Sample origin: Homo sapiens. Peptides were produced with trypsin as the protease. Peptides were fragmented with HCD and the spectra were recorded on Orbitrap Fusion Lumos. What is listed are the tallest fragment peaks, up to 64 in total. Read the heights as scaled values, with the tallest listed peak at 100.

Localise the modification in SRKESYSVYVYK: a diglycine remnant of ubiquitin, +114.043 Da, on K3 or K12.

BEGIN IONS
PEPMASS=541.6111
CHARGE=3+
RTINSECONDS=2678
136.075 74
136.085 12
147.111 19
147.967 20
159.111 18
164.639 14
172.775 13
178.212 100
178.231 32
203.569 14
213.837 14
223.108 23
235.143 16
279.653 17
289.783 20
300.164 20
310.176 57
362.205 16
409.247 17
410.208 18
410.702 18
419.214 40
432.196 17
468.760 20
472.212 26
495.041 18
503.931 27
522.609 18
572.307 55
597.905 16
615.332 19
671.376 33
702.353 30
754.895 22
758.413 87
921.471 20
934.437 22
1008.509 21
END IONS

Looking at y2 at 310.176, y4 at 572.307 and y6 at 758.413, the match is with K3, not with K12. The modification lies on K3, hence SRK(+114.04)ESYSVYVYK.

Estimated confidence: near certain, 99%
Identified fragments:
758.413	y6
136.075	Imm-Y
310.176	y2
572.307	y4
671.376	y5
702.353	b5
934.437	b7-H2O
1008.509	y8
921.471	y7
615.332	b4
147.111	y1
409.247	y3
362.205	internal VYV